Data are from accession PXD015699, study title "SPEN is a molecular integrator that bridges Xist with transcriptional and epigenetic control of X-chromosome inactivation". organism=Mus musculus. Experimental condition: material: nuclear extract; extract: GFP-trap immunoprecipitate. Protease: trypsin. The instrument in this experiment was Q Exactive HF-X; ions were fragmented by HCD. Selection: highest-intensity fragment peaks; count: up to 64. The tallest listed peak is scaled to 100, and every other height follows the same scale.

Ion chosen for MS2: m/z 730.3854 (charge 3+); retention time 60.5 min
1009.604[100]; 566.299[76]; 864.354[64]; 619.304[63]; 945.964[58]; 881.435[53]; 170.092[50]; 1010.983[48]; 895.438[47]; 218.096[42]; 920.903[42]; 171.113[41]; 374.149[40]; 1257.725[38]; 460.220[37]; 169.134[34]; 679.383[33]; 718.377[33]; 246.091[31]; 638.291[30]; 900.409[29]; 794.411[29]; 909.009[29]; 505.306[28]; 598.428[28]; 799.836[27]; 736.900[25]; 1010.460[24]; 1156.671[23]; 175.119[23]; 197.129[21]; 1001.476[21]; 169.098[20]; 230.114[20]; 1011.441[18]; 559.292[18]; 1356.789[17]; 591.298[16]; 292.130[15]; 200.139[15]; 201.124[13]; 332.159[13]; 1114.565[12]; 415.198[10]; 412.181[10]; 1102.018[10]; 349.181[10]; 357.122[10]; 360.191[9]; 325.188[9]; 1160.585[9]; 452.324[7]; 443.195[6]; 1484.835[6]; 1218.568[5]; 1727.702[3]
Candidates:
- NMQPAYQVTFPGQEPILKK [strong]
Elemental formula: C100H157N25O28S
Monoisotopic mass: 2188.1351 Da
Matched intensity: 29%
Species: Mus musculus
Observed mass: 2188.134 Da
Order taken from the database: N1-M2, P4-Y6, P11-E14, P15-K19
Annotated peaks:
1009.604 y9
218.096 a2
374.149 b3
1257.725 y11
460.220 int(QPAY)
246.091 b2
505.306 y9^2
598.428 y5
1156.671 y10
559.292 int(PAYQV)
1356.789 y12
332.159 int(PAY)
412.181 int(PGQE)
357.122 b3-17
452.324 int(PILK)
1484.835 y13